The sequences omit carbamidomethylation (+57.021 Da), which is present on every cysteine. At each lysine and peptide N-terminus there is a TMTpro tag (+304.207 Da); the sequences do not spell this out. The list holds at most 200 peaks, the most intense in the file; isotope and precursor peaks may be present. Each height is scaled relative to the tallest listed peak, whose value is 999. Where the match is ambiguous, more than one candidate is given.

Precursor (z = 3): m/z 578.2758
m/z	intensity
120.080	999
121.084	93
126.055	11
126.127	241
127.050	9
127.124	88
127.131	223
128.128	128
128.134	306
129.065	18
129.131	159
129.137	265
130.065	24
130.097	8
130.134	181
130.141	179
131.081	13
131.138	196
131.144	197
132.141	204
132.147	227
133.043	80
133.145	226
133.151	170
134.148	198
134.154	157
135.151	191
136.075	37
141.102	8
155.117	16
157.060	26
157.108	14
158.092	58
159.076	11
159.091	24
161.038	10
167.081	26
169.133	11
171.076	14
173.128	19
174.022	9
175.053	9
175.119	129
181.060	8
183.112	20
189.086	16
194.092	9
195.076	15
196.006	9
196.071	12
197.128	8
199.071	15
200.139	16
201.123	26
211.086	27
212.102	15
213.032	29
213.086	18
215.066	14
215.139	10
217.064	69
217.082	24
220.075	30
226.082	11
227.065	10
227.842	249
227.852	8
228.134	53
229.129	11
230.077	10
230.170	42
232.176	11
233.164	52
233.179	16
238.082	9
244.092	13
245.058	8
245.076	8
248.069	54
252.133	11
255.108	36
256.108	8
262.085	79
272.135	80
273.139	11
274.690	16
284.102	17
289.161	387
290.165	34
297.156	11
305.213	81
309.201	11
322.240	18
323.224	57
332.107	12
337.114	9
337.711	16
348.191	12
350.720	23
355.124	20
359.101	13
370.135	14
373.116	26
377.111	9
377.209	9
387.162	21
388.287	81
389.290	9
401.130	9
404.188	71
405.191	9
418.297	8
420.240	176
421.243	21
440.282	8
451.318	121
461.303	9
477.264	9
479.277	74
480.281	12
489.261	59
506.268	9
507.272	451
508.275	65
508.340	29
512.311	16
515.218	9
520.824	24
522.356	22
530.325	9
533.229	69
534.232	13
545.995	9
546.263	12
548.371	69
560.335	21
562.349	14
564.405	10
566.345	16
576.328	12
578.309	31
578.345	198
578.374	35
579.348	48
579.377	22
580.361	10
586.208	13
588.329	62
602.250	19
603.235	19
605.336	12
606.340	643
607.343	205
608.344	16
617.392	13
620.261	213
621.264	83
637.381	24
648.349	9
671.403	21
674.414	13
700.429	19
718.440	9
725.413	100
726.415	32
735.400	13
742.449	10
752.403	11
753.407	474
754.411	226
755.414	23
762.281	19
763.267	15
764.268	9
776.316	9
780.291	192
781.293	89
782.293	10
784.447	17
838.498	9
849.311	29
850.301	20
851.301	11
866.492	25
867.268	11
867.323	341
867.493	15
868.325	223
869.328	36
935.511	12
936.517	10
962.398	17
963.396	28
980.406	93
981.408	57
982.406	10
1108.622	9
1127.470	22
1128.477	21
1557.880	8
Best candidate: DSVFLSCSEDNR (high, 99%)
Modified residues: only the fixed ones
Precursor error: -0.2 ppm
Share of listed intensity explained: 80%
Cleavages seen: 11 of 11
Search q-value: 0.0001
Interpreted peaks: F immonium (120.080) | F immonium+i (121.084) | reporter ion (126.127) | reporter ion (127.124) | reporter ion (127.131) | reporter ion (128.128) | reporter ion (128.134) | reporter ion (129.131) | reporter ion (129.137) | reporter ion (130.134) | reporter ion (130.141) | reporter ion (131.138) | reporter ion (131.144) | reporter ion (132.141) | reporter ion (132.147) | C(cam) immonium (133.043) | reporter ion (133.145) | reporter ion (133.151) | reporter ion (134.148) | reporter ion (134.154) | reporter ion (135.151) | y1-H2O (157.108) | y1-NH3 (158.092) | int(LS-CO) (173.128) | y1 (175.119) | int(LS-H2O) (183.112) | int(SE-CO) (189.086) | int(SE-H2O) (199.071) | int(LS) (201.123) | int(SE) (217.082) | int(SC-CO) (220.075) | int(ED-H2O) (227.065) | int(DN) (230.077) | int(ED) (245.076) | int(SC) (248.069) | y2-NH3 (272.135) | y2-NH3+i (273.139) | y2 (289.161) | y2+i (290.165) | intact tag (305.213) | int(SED) (332.107) | int(FLS) (348.191) | int(CSE-H2O) (359.101) | int(CSE) (377.111) | y3-NH3 (387.162) | y3 (404.188) | y3+i (405.191) | b1 (420.240) | b1+i (421.243) | a2 (479.277) | a2+i (480.281) | b2-H2O (489.261) | b2 (507.272) | b2+i (508.275) | y4-H2O (515.218) | y4 (533.229) | y4+i (534.232) | b3-H2O (588.329) | y5-H2O (602.250) | y5-NH3 (603.235) | b3 (606.340) | b3+i (607.343) | b3+2i (608.344) | y5 (620.261) | y5+i (621.264) | a4 (725.413) | a4+i (726.415) | b4-H2O (735.400) | b4 (753.407) | b4+i (754.411) | b4+2i (755.414) | y6-H2O (762.281) | y6-NH3 (763.267) | y6-NH3+i (764.268) | y6 (780.291) | y6+i (781.293) | y6+2i (782.293) | a5 (838.498) | y7-H2O (849.311) | y7-NH3 (850.301) | y7-NH3+i (851.301) | b5 (866.492) | y7 (867.323) | b5+i (867.493) | y7+i (868.325) | y7+2i (869.328) | b6-H2O (935.511) | b6-H2O+i (936.517) | y8-H2O (962.398) | y8 (980.406) | y8+i (981.408) | y8+2i (982.406) | y9 (1127.470) | y9+i (1128.477)

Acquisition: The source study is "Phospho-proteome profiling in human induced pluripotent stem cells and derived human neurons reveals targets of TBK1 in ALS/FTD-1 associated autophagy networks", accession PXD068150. Organism: Homo sapiens. Conditions of this sample: method: TMTpro 18-plex, Orbitrap HCD MS2. The proteins were cleaved with trypsin. How were the ions fragmented? By HCD.